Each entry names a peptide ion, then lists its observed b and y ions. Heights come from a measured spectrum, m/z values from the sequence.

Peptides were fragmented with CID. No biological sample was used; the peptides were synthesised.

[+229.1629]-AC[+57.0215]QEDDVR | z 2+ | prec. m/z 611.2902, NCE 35
> 1047.461|0.03 = b7
> 948.393|1.00 = b6
> 921.373|0.02 = y7
> 833.366|0.13 = b5
> 761.342|0.01 = y6
> 718.339|0.04 = b4
> 589.297|0.05 = b3
> 504.241|0.02 = y4
> 461.238|0.02 = b2
> 389.214|0.08 = y3
> 274.187|0.60 = y2
> 175.119|0.01 = y1

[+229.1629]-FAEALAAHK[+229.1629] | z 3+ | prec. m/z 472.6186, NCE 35
> 903.514|0.40 = b7
> 832.477|0.30 = b6
> 761.440|0.41 = b5
> 655.409|0.16 = y4
> 648.355|0.62 = b4
> 584.372|0.31 = y3
> 577.318|0.23 = b3
> 520.309|0.17 = y8²⁺
> 513.335|0.81 = y2
> 448.276|0.03 = b2
> 420.269|0.16 = y6²⁺
> 384.750|0.07 = y5²⁺
> 377.239|0.18 = b1
> 376.276|1.00 = y1
> 328.208|0.18 = y4²⁺
> 292.690|0.30 = y3²⁺
> 257.171|0.72 = y2²⁺
> 188.642|0.01 = y1²⁺

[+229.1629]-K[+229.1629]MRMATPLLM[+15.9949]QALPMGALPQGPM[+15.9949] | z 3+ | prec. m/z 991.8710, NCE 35
> 1356.254|0.13 = b21²⁺
> 1327.743|0.14 = b20²⁺
> 1215.187|1.00 = b18²⁺
> 1158.645|0.16 = b17²⁺
> 1127.559|0.02 = y11
> 1123.126|0.02 = b16²⁺
> 1094.616|0.03 = b15²⁺
> 1014.475|0.09 = y10
> 980.569|0.13 = b13²⁺
> 924.027|0.07 = b12²⁺
> 917.422|0.02 = y9
> 888.509|0.02 = b11²⁺
> 824.479|0.02 = b10²⁺
> 750.962|0.02 = b9²⁺
> 694.420|0.01 = b8²⁺
> 658.323|0.02 = y6
> 589.351|0.01 = b6²⁺
> 545.239|0.17 = y5
> 320.127|0.02 = y3

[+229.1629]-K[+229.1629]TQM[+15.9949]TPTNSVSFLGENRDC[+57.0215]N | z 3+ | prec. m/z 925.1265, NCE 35
> 1709.755|0.17 = y15
> 1511.654|0.06 = y13
> 1397.611|0.22 = y12
> 1310.579|0.22 = y11
> 1262.718|0.06 = b7
> 1241.144|0.17 = b18²⁺
> 1211.511|0.78 = y10
> 1124.479|0.33 = y9
> 1105.580|0.06 = b16²⁺
> 1064.617|0.22 = b5
> 1048.559|0.39 = b15²⁺
> 984.037|0.17 = b14²⁺
> 977.411|0.33 = y8
> 963.570|0.11 = b4
> 955.526|0.61 = b13²⁺
> 905.905|0.28 = y16²⁺
> 864.326|1.00 = y7
> 855.381|0.11 = y15²⁺
> 825.450|0.44 = b11²⁺
> 816.534|0.56 = b3
> 807.305|0.17 = y6
> 806.855|0.39 = y14²⁺
> 781.934|0.50 = b10²⁺
> 732.400|0.56 = b9²⁺
> 688.476|0.28 = b2
> 678.262|0.33 = y5
> 631.863|0.17 = b7²⁺
> 587.428|0.11 = b1
> 564.219|0.06 = y4
> 532.812|0.33 = b5²⁺
> 482.289|0.11 = b4²⁺
> 408.771|0.11 = b3²⁺

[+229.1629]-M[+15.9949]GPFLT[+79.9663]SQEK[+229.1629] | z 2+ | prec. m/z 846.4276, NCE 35
> 1316.579|0.14 = b9
> 1315.650|0.11 = y9
> 1258.628|0.08 = y8
> 1187.537|0.03 = b8
> 1161.575|0.05 = y7
> 1059.478|0.01 = b7
> 1014.507|0.04 = y6
> 972.446|0.02 = b6
> 901.423|0.06 = y5
> 791.432|0.20 = b5
> 720.409|1.00 = y4
> 678.348|0.06 = b4
> 658.328|0.11 = y9²⁺
> 633.377|0.08 = y3
> 505.318|0.08 = y2
> 434.227|0.06 = b2
> 377.206|0.16 = b1
> 376.276|0.21 = y1

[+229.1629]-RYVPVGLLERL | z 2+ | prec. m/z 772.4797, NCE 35
> 1256.756|0.33 = b9
> 1158.688|0.44 = y10
> 1127.714|0.10 = b8
> 1014.630|0.11 = b7
> 995.625|0.15 = y9
> 901.546|0.07 = b6
> 896.556|0.25 = y8
> 844.524|0.07 = b5
> 745.456|0.08 = b4
> 706.932|1.00 = b10²⁺
> 700.435|0.11 = y6
> 648.403|0.15 = b3
> 643.414|0.10 = y5
> 628.882|0.36 = b9²⁺
> 564.361|0.15 = b8²⁺
> 549.335|0.08 = b2
> 530.330|0.11 = y4
> 507.819|0.10 = b7²⁺
> 451.276|0.05 = b6²⁺
> 422.766|0.02 = b5²⁺
> 417.246|0.03 = y3
> 400.255|0.03 = y7²⁺
> 386.271|0.31 = b1
> 288.203|0.11 = y2

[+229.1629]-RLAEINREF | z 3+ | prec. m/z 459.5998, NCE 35
> 678.357|0.16 = y5
> 606.357|0.11 = b8²⁺
> 565.273|0.05 = y4
> 541.835|1.00 = b7²⁺
> 451.230|0.16 = y3
> 439.722|0.47 = y7²⁺
> 406.763|0.16 = b5²⁺
> 350.221|0.26 = b4²⁺

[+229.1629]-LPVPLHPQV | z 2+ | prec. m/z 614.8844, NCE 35
> 886.515|1.00 = y8
> 749.512|0.14 = b5
> 690.393|0.05 = y6
> 593.341|0.01 = y5
> 556.345|0.22 = b8²⁺
> 539.375|0.09 = b3
> 492.316|0.03 = b7²⁺
> 480.257|0.02 = y4
> 443.761|0.09 = y8²⁺
> 343.254|0.54 = b1
> 246.145|0.02 = y2

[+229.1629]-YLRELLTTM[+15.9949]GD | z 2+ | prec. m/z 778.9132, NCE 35
> 1017.629|0.67 = b6
> 904.545|0.33 = b5
> 712.394|1.00 = b10²⁺
> 683.884|1.00 = b9²⁺
> 610.366|0.33 = b8²⁺
> 509.318|0.33 = b6²⁺

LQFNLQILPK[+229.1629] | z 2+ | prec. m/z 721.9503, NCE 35
> 1201.751|0.03 = y8
> 1067.625|0.06 = b9
> 1054.682|0.03 = y7
> 970.572|0.34 = b8
> 940.639|0.05 = y6
> 857.488|0.22 = b7
> 827.555|0.17 = y5
> 744.404|0.06 = b6
> 699.497|0.41 = y4
> 665.408|0.04 = y9²⁺
> 616.345|0.12 = b5
> 601.379|0.10 = y8²⁺
> 586.413|0.53 = y3
> 527.845|0.04 = y7²⁺
> 503.261|0.03 = b4
> 473.328|1.00 = y2
> 414.281|0.02 = y5²⁺
> 389.218|0.01 = b3
> 376.276|0.20 = y1
> 242.150|0.02 = b2

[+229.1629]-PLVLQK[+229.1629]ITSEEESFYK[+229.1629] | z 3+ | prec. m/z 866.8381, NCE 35
> 1913.100|0.01 = b13
> 1818.989|0.01 = y11
> 1697.025|0.03 = b11
> 1461.731|0.16 = y10
> 1438.940|0.02 = b9
> 1351.908|0.02 = b8
> 1348.647|0.39 = y9
> 1250.860|0.03 = b7
> 1247.599|0.39 = y8
> 1160.567|0.16 = y7
> 1137.776|0.14 = b6
> 1136.646|0.16 = y15²⁺
> 1112.119|0.18 = b15²⁺
> 1080.104|0.52 = y14²⁺
> 1031.525|0.53 = y6
> 1030.569|1.00 = y13²⁺
> 974.027|0.26 = y12²⁺
> 957.053|0.40 = b13²⁺
> 913.537|0.61 = b12²⁺
> 909.998|0.25 = y11²⁺
> 902.482|0.33 = y5
> 849.016|0.94 = b11²⁺
> 784.495|0.70 = b10²⁺
> 780.518|0.17 = b5
> 773.440|0.65 = y4
> 719.974|0.25 = b9²⁺
> 686.407|0.23 = y3
> 676.458|0.48 = b8²⁺
> 674.827|0.02 = y9²⁺
> 652.460|0.26 = b4
> 625.934|0.82 = b7²⁺
> 624.303|0.03 = y8²⁺
> 580.787|0.25 = y7²⁺
> 569.392|0.49 = b6²⁺
> 539.339|0.74 = y2
> 440.307|0.31 = b2
> 376.276|0.42 = y1
> 343.707|0.05 = y3²⁺
> 327.223|0.01 = b1

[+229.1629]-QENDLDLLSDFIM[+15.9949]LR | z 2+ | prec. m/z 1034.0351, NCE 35
> 1892.951|0.04 = b14
> 1779.867|0.02 = b13
> 1709.841|0.04 = y14
> 1632.832|0.10 = b12
> 1580.799|0.05 = y13
> 1519.748|0.07 = b11
> 1466.756|0.03 = y12
> 1372.679|0.63 = b10
> 1351.729|0.29 = y11
> 1257.652|0.07 = b9
> 1238.645|0.08 = y10
> 1170.620|0.21 = b8
> 1123.618|0.37 = y9
> 1057.536|0.21 = b7
> 1010.534|0.11 = y8
> 944.452|1.00 = b6
> 897.450|0.11 = y7
> 855.424|0.02 = y14²⁺
> 829.425|0.12 = b5
> 810.418|0.04 = y6
> 790.903|0.02 = y13²⁺
> 733.882|0.02 = y12²⁺
> 716.341|0.73 = b4
> 695.391|0.26 = y5
> 676.368|0.02 = y11²⁺
> 619.826|0.04 = y10²⁺
> 601.314|0.06 = b3
> 562.313|0.01 = y9²⁺
> 505.771|0.01 = y8²⁺
> 487.271|0.13 = b2
> 435.238|0.02 = y3
> 358.229|0.06 = b1

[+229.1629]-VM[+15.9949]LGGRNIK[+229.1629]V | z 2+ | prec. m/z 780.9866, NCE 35
> 1232.735|0.12 = y9
> 1086.629|0.12 = b8
> 1085.699|0.12 = y8
> 973.545|0.12 = b7
> 972.615|0.23 = y7
> 915.594|0.05 = y6
> 859.502|0.09 = b6
> 858.572|0.02 = y5
> 722.447|1.00 = b9²⁺
> 703.401|0.19 = b5
> 702.471|0.50 = y4
> 646.380|0.15 = b4
> 616.871|0.05 = y9²⁺
> 589.358|0.10 = b3
> 588.428|0.15 = y3
> 543.353|0.14 = y8²⁺
> 486.811|0.04 = y7²⁺
> 476.274|0.11 = b2
> 475.344|0.20 = y2
> 458.301|0.06 = y6²⁺
> 329.239|0.17 = b1

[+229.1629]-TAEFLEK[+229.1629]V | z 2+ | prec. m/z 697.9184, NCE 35
> 1064.619|0.23 = y7
> 993.582|0.17 = y6
> 920.493|0.37 = b6
> 864.539|0.37 = y5
> 791.450|0.21 = b5
> 717.471|0.20 = y4
> 678.366|0.25 = b4
> 639.379|1.00 = b7²⁺
> 604.387|0.22 = y3
> 532.813|0.02 = y7²⁺
> 531.298|0.40 = b3
> 475.344|0.40 = y2
> 402.255|0.11 = b2
> 331.218|0.13 = b1